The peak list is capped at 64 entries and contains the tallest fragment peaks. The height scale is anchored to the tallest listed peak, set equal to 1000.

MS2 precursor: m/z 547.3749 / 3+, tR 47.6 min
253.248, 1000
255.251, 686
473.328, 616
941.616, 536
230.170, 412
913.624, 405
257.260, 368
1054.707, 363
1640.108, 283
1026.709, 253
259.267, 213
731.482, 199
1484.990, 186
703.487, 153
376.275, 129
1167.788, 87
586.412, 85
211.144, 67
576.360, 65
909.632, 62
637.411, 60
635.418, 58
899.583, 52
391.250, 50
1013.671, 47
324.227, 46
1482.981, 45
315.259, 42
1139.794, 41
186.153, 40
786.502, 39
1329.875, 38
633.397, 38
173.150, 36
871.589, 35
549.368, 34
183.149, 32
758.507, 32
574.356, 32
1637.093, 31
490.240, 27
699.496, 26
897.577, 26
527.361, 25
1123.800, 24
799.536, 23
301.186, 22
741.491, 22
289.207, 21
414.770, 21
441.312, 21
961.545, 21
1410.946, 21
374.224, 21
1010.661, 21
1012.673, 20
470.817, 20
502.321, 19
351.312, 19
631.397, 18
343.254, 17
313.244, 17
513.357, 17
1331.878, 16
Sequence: (tmt)-SGK(tmt)PLIIPK(tmt)
How sure: 0.99
Alternative assignments: none
PTMs: a TMT 6/10/11-plex tag on the N-terminus, a TMT 6/10/11-plex tag on K3 and a TMT 6/10/11-plex tag on K9; Formula: C69[13C]12H141N14[15N]3O17; Calculated mass: 1639.1005 Da; Mass error: +1.4 ppm; Precursor neutral mass: 1639.103 Da; Order not shown by the fragments: S1-G2
Interpreted peaks: 230.170 cleaved tag, 289.207 a1, 324.227 int PLI, 374.224 b2, 376.275 y1, 414.770 b4^2+, 473.328 y2, 586.412 y3, 699.496 y4, 703.487 a3, 731.482 b3, 909.632 y6, 913.624 a5, 941.616 b5, 1026.709 a6, 1054.707 b6, 1139.794 a7, 1167.788 b7, 1640.108 p

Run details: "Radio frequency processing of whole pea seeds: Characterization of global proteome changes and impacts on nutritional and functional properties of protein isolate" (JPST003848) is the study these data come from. Sampled organism(s): Lathyrus oleraceus subsp. oleraceus. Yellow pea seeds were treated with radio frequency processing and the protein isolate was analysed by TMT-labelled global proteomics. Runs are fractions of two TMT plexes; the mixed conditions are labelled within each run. Sample details: material: seed protein isolate. Protease used: trypsin. Which instrument? Q Exactive.